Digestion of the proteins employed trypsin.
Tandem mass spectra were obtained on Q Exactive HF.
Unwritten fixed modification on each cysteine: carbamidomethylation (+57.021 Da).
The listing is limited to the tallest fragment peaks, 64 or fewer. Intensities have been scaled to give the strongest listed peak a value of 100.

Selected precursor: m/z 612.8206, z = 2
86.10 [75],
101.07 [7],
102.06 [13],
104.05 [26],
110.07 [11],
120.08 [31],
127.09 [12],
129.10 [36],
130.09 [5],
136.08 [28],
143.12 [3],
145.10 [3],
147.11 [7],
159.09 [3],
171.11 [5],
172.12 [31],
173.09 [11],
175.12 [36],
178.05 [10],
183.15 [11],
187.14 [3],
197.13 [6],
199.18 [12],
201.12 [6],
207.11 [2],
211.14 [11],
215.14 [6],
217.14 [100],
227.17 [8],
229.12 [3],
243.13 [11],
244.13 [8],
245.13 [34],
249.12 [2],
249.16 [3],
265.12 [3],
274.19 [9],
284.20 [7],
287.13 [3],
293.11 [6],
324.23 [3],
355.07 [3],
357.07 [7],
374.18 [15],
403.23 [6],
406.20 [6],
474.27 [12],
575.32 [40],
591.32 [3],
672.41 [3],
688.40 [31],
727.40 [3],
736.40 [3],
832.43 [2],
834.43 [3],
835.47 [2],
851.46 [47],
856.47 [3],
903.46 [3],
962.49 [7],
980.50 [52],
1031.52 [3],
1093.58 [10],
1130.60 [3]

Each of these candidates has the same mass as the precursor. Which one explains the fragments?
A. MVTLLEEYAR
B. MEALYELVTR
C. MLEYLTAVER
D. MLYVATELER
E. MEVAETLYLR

C - MLEYLTAVER. Per candidate, the matched b and y ions number 2 for A, 2 for B, 10 for C, 4 for D and 2 for E.

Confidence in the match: secure
Annotation: 86.10 -> imm(L/I), 102.06 -> imm(E), 104.05 -> imm(M), 136.08 -> imm(Y), 143.12 -> int. AV-CO, 145.10 -> int. TA-CO, 171.11 -> int. AV, 173.09 -> int. TA, 175.12 -> y1, 187.14 -> int. LT-CO, 197.13 -> int. LT-H2O, 201.12 -> int. VE-CO, 215.14 -> int. LT, 217.14 -> a2, 229.12 -> int. VE, 243.13 -> int. LE, 245.13 -> b2, 265.12 -> int. EY-CO, 287.13 -> y2-NH3, 293.11 -> int. EY, 374.18 -> b3, 403.23 -> y3, 406.20 -> int. LEY, 474.27 -> y4, 575.32 -> y5, 688.40 -> y6, 834.43 -> y7-NH3, 851.46 -> y7, 903.46 -> b8-H2O, 962.49 -> y8-H2O, 980.50 -> y8, 1093.58 -> y9